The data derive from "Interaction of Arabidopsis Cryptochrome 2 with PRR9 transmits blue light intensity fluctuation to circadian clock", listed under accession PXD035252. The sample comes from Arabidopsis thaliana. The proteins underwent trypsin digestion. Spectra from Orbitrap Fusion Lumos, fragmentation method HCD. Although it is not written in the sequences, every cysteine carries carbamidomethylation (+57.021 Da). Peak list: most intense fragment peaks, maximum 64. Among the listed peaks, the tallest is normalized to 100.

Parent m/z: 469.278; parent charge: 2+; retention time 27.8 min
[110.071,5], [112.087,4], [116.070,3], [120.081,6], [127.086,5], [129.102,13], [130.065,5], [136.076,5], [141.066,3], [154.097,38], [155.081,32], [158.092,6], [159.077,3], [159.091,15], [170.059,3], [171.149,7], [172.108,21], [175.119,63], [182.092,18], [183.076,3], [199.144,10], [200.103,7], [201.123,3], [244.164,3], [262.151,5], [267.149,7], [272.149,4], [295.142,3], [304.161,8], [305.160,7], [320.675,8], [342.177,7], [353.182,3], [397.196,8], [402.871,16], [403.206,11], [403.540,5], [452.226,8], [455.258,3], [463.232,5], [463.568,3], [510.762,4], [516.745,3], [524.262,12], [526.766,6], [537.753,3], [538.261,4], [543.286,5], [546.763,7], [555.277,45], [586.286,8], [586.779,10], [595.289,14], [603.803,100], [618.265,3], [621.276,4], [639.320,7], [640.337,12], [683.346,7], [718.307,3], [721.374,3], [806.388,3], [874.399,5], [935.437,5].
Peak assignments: y1 = 175.119 | y6 = 640.337 | b2 = 199.144 | y6^2+ = 320.675 | a2 = 171.149 | y1-17 = 158.092 | y2 = 262.151 | y5 = 543.286 | y5^2+ = 272.149 | imm R-17 = 112.087
Best match: VVVPPPSSR 98%
PTMs: none | Formula: C42H72N12O12 | Calculated mass: 936.5393 Da | Explained intensity: 19% | Backbone bonds with an ion: 5 of 8